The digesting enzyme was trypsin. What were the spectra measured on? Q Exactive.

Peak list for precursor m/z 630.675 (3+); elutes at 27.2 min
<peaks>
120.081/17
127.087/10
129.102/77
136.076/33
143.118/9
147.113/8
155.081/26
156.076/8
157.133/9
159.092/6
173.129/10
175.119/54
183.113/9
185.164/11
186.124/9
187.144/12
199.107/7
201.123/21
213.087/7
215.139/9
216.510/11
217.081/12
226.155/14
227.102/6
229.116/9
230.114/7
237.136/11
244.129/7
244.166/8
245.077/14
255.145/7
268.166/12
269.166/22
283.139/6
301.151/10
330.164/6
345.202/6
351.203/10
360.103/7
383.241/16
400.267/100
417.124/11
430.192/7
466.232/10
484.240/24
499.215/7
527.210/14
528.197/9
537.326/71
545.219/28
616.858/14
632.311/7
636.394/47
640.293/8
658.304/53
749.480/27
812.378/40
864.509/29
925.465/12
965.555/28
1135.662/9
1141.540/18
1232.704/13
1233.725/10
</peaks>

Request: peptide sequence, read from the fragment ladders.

The neutral mass is 1889.003 Da for the 3+ precursor at m/z 630.675.

Start at 19.018 (water plus a proton) and follow the y series from the C-terminus:
y1 175.119: +156.101 = R
y3 400.267: +225.148 = a gap that could be K + P
y4 537.326: +137.059 = H
y5 636.394: +99.068 = V
y6 749.480: +113.086 = L/I
y7 864.509: +115.029 = D
y8 965.555: +101.046 = T
y10 1135.662: +170.107 = a gap that could be A + V, or G + L/I
y11 1232.704: +97.042 = P
The last y ion falls 657.31 short of MH+, which corresponds to a gap, not read here

We read the b series from the N-terminus, starting from a proton (1.007):
b2 186.124: +185.117 = a gap that could be G + K
b3 301.151: +115.027 = D
b4 430.192: +129.041 = E
b5 545.219: +115.027 = D
b6 658.304: +113.085 = L/I
b8 812.378: +154.074 = a gap that could be G + P
b9 925.465: +113.087 = L/I
b11 1141.540: +216.075 = a gap that could be C + L/I, or D + T, or E + S

Joining the ladders at b 812.378 and y 1135.662: 57.02 = G

That gives {185.117}DEDLPGLTDLVH{225.148}R; these steps do not settle the rest. Any L could be I.

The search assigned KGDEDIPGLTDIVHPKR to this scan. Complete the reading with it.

KG accounts for the 185.117 gap (calc. 185.116).
PK accounts for the 225.148 gap (calc. 225.148).
Its calculated mass is 1889.001 Da, and the precursor gives 1889.003.

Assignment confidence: confident, 99%
Fragment ions: 127.087 (int PG-CO) | 155.081 (int PG) | 175.119 (y1+) | 186.124 (b2+) | 187.144 (int LT-CO) | 201.123 (int DI-CO) | 215.139 (int LT) | 217.081 (int TD) | 226.155 (int PK) | 229.116 (int DI) | 237.136 (int VH) | 245.077 (int DE) | 268.166 (int IPG) | 269.166 (y4++) | 283.139 (b3-H2O+) | 301.151 (b3+) | 330.164 (int LTD) | 360.103 (int DED) | 383.241 (y3-NH3+) | 400.267 (y3+) | 417.124 (int GDED) | 430.192 (b4+) | 484.240 (int PGLTD) | 527.210 (b5-H2O+) | 528.197 (b5-NH3+) | 537.326 (y4+) | 545.219 (b5+) | 616.858 (y11++) | 636.394 (y5+) | 640.293 (b6-H2O+) | 658.304 (b6+) | 749.480 (y6+) | 812.378 (b8+) | 864.509 (y7+) | 925.465 (b9+) | 965.555 (y8+) | 1135.662 (y10+) | 1141.540 (b11+) | 1232.704 (y11+)